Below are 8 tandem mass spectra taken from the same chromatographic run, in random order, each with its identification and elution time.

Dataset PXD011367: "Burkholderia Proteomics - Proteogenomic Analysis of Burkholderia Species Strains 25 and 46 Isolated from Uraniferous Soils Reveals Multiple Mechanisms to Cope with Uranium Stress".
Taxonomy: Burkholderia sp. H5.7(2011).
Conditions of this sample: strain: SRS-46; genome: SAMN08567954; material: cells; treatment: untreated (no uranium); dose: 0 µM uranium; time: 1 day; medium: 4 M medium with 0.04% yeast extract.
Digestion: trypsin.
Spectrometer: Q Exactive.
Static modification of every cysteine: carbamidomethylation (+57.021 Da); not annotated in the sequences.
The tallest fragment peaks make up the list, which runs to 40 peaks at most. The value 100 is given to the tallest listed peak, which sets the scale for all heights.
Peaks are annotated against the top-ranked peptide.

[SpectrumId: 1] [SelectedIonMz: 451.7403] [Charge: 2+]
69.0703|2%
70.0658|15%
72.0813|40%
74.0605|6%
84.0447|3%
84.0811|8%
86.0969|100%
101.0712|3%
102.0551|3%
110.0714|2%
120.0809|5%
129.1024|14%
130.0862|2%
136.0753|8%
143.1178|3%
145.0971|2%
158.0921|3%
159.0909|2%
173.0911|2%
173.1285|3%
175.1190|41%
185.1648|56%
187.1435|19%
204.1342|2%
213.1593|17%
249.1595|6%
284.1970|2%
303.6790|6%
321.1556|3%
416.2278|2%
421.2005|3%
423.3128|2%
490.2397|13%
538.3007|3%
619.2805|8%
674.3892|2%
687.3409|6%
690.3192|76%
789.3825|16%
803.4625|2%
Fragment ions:
ion	m/z
y1	175.12
y3	490.24
y4	619.28
y5	690.32
y6	789.38
b2	213.16
b3	284.20
y1-NH3	158.09
a2	185.16
imm V	72.08
imm E-H2O	84.04
imm L/I	86.10
imm E	102.06
imm W	159.09
Match: IVAEWER
Assignment confidence: secure
Could also be: none close
RT: 30.1 min

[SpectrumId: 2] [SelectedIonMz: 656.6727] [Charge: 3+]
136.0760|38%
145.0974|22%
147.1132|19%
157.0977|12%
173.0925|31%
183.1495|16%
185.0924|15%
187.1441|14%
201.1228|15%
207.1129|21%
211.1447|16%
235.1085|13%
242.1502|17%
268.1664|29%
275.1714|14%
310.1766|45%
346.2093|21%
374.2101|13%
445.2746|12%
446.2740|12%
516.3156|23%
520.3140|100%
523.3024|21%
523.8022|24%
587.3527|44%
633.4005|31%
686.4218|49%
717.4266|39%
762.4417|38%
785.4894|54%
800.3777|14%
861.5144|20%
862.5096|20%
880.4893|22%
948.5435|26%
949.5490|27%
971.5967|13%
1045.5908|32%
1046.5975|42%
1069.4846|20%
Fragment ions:
ion	m/z
y1	147.11
y2	310.18
y4	520.31
y5	633.40
y6	762.44
y7	861.51
y8	948.54
y9	1045.59
y9++	523.30
b2	173.09
b3-H2O	268.17
a2	145.10
internal SP-CO	157.10
internal LP-CO	183.15
internal SP	185.09
internal LS	201.12
internal SF-CO	207.11
internal LP	211.14
internal SF	235.11
internal PIY	374.21
imm Y	136.08
y9++ iso1	523.80
y8 iso1	949.55
y9 iso1	1046.60
Match: ATLSFSDNSPSVELPIYK
Assignment confidence: secure
Could also be: none close
Another precursor seems to contribute: QIVTNGGEEASVVVAAVAAGK, 3+, precursor 657.36. Ions: b2 242.15, y3 275.17, y4 346.21, y5 445.27, y6 516.32, y7 587.35, y8 686.42, y9 785.49, y11 971.60
RT: 47.0 min

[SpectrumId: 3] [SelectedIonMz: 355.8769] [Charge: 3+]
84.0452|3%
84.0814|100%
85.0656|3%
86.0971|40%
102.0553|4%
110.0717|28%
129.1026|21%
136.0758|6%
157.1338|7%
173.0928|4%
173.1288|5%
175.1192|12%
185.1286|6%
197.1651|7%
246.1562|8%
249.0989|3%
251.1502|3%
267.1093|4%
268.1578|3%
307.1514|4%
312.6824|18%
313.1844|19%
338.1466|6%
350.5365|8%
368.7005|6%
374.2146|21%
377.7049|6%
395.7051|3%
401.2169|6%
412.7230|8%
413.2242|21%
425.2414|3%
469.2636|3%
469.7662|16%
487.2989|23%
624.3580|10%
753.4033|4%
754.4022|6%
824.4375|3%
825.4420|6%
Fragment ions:
ion	m/z
y1	175.12
y2	246.16
y3	374.21
y4	487.30
y5	624.36
y5++	312.68
y6	753.40
y7	824.44
y7++	412.72
y8++	469.26
b4-NH3	425.24
internal LQA	313.18
internal AEH	338.15
imm E-H2O	84.05
imm K-NH3	84.08
imm L/I	86.10
imm E	102.06
imm H	110.07
Match: KIAEHLQAR
Assignment confidence: secure
Could also be: none close
RT: 18.8 min

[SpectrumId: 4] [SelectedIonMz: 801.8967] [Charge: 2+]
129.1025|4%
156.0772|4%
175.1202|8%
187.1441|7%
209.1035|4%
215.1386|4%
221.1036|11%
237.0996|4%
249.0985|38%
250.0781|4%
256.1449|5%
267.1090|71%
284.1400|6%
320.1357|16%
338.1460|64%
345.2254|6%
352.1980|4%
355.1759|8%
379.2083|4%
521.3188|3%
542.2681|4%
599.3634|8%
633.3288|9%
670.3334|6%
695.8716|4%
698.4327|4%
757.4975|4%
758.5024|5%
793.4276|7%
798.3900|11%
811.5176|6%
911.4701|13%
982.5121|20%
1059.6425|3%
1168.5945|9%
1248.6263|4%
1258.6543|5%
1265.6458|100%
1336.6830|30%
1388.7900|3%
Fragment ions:
ion	m/z
y1	175.12
y3	379.21
y4	542.27
y5	670.33
y6	798.39
y7	911.47
y8	982.51
y9	1168.59
y10	1265.65
y10++	633.33
y11	1336.68
b2	267.11
b3	338.15
y10-NH3	1248.63
b2-H2O	249.10
b3-H2O	320.14
internal HA	209.10
internal PW-CO	256.14
internal PW	284.14
internal APW	355.18
Match: EHAPWALQQYGFR
Assignment confidence: secure
Could also be: none close
RT: 40.9 min

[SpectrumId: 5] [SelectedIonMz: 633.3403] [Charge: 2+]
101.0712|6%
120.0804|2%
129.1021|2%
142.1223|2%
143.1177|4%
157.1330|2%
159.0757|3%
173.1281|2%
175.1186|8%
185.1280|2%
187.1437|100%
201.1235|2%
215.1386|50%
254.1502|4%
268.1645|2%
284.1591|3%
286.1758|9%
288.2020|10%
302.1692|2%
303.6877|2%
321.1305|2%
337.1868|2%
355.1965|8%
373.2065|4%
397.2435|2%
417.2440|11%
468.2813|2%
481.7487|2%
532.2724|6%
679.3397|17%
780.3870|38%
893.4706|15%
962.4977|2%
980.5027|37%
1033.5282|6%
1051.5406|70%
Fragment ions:
ion	m/z
y1	175.12
y2	288.20
y3	417.24
y4	532.27
y5	679.34
y6	780.39
y7	893.47
y8	980.50
y9	1051.54
b2	215.14
b3	286.18
b4	373.21
y8-H2O	962.50
y8-H2O++	481.75
y9-H2O	1033.53
b3-H2O	268.16
b4-H2O	355.20
b5-H2O	468.28
a2	187.14
internal LA-CO	157.13
internal AS	159.08
internal SL-CO	173.13
internal LA	185.13
internal SL	201.12
internal SLT-H2O	284.16
internal SLT	302.17
imm F	120.08
Match: TLASLTFDELR
Assignment confidence: secure
Could also be: none close
RT: 46.3 min

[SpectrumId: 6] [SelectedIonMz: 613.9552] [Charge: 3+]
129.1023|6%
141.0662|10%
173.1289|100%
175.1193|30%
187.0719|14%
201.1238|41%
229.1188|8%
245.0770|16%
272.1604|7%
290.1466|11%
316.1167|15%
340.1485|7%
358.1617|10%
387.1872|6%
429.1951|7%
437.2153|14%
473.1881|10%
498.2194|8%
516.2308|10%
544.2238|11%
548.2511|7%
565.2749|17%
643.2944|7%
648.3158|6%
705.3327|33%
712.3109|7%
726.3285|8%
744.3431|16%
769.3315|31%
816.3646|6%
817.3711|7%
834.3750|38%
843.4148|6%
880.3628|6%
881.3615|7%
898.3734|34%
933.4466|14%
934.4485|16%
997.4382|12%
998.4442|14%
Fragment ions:
ion	m/z
y1	175.12
y2	290.15
y3	437.22
y4	565.27
y5	712.31
y6	769.33
y7	898.37
y8	997.44
b2	201.12
b3	272.16
b4	387.19
b5	516.23
b7	744.34
b8	843.41
y4-NH3	548.25
y5-CH4SO	648.32
y6-CH4SO	705.33
y7-CH4SO	834.38
y7-H2O	880.36
y8-CH4SO	933.45
b5-H2O	498.22
b7-H2O	726.33
a2	173.13
internal AD	187.07
internal LD	229.12
internal DE	245.08
internal ADE	316.12
internal DEL-H2O	340.15
internal DEL	358.16
internal DELD	473.19
y8-CH4SO iso1	934.45
y8 iso1	998.44
Match: SLADELDVVEGM(ox)QFDR
Assignment confidence: secure
Could also be: none close
RT: 48.3 min

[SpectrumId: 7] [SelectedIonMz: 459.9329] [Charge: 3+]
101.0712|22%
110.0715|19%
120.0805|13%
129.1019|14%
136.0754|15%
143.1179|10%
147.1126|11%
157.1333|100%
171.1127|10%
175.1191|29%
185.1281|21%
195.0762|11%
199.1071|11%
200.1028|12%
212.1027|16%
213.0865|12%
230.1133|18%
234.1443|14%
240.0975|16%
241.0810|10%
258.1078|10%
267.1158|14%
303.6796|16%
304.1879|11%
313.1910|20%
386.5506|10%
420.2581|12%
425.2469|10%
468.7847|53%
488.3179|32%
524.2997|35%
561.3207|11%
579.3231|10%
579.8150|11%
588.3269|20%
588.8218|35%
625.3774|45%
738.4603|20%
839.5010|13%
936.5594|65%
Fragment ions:
ion	m/z
y1	175.12
y4	488.32
y5	625.38
y6	738.46
y7	839.50
y7++	420.26
y8	936.56
y8++	468.78
b2	185.13
y5-H2O++	304.19
y9-H2O++	524.30
y10-H2O++	588.33
y10-NH3++	588.82
a2	157.13
internal PT-CO	171.11
internal PT	199.11
internal QE-CO	230.11
internal QE-H2O	240.10
internal QE	258.11
imm Q	101.07
imm H	110.07
Match: ALQEPTLHTVIR
Assignment confidence: secure
Could also be: none close
RT: 35.2 min

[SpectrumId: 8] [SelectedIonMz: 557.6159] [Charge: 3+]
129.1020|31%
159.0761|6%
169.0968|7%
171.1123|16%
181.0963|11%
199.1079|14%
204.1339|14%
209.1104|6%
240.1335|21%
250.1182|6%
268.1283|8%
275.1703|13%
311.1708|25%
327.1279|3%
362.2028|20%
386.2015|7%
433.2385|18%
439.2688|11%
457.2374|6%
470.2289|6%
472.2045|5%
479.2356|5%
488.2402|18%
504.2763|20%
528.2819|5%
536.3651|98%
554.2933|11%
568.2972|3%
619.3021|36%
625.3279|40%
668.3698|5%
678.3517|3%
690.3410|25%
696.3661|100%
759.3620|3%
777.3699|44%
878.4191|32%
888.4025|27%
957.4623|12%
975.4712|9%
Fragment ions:
ion	m/z
y2	204.13
y3	275.17
y4	362.20
y5	433.24
y6	504.28
y7	619.30
y8	690.34
y9	777.37
y10	878.42
y11	975.47
y11++	488.24
b4	386.20
b6	554.29
b7	625.33
b8	696.37
y1-H2O	129.10
y9-H2O	759.36
y11-H2O	957.46
y11-H2O++	479.24
b8-H2O	678.35
a8	668.37
internal SA	159.08
internal PA	169.10
internal PT-CO	171.11
internal PT-H2O	181.10
internal PT	199.11
internal PAA	240.13
internal PAAA	311.17
internal PTSAD	472.20
Match: AGEKPAAAPTSADAASAGK
Assignment confidence: secure
Could also be: none close
RT: 21.5 min